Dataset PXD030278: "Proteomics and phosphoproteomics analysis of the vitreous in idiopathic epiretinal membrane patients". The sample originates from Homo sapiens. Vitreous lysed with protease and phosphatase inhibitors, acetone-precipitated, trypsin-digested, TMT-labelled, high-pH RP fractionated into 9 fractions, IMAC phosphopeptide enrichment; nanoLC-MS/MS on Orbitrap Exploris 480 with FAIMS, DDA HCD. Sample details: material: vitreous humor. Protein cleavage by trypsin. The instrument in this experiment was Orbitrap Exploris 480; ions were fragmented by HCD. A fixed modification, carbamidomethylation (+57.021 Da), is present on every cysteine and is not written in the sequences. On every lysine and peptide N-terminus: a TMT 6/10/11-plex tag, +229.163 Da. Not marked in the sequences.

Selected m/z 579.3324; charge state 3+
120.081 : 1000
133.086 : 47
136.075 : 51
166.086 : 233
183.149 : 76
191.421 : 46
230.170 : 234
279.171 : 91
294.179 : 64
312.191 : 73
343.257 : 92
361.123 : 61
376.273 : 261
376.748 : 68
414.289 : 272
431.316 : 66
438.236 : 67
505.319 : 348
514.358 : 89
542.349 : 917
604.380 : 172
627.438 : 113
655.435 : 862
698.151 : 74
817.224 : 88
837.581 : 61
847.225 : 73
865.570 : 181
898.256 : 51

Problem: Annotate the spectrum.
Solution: 166.086 -> y1, 279.171 -> y2, 343.257 -> b1, 414.289 -> b2, 542.349 -> b3, 655.435 -> b4, 865.570 -> b6, 514.358 -> a3, 627.438 -> a4, 837.581 -> a6, 294.179 -> PLT-H2O internal, 312.191 -> PLT internal, 120.081 -> immonium F, 230.170 -> intact tag

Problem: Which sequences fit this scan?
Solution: IAQLPLTGSM[+15.9949]SIIF
Estimated confidence: very strong, 99%
Not ruled out: none in contention

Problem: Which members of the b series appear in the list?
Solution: b1, b2, b3, b4 and b6.

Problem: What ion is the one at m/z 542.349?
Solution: That's b3 at m/z 542.349, in other words the first 3 residues (IAQ), charge 1+.

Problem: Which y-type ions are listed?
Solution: y1 and y2.

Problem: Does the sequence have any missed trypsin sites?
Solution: None present.